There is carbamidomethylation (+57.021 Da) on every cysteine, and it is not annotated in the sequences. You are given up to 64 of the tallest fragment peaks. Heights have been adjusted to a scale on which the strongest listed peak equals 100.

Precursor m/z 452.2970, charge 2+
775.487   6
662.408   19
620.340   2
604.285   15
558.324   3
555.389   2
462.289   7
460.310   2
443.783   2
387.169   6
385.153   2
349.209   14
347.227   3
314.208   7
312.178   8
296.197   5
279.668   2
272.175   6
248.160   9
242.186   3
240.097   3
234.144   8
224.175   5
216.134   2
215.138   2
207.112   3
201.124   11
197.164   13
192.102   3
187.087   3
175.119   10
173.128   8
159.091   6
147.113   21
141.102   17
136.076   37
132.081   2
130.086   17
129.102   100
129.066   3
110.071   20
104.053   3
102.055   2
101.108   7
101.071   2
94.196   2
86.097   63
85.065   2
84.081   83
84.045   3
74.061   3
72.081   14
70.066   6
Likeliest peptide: KISIITTK
Match confidence: 0.99
Alternative assignments: none close
Mods: none
Chemical formula: C41H78N10O12
Theoretical neutral mass: 902.5801 Da
Precursor mass error: -0.7 ppm
Explained intensity: 62%
Backbone bonds with an ion: 6 of 7
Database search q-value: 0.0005
From protein: Uncharacterized protein (DPMN_118122, A0A9D4JN80)
Location: 1264-1271
Species: Dreissena polymorpha
Neutral mass: 902.579 Da
Ion assignments: immonium T = 74.061, immonium K-NH3 = 84.081, immonium L/I = 86.097, a1 = 101.108, y1-H2O = 129.102, y1-NH3 = 130.086, y1 = 147.113, b2-H2O = 224.175, b2 = 242.186, y2 = 248.160, int ISI-H2O = 296.197, int ISI = 314.208, y3 = 349.209, precursor-NH3(2+) = 443.783, y4 = 462.289, b5 = 555.389, y6 = 662.408, y7 = 775.487

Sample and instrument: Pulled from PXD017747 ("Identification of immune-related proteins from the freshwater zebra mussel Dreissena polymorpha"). Sample species: Dreissena polymorpha. Digestion of the proteins employed trypsin. The instrument was Q Exactive HF.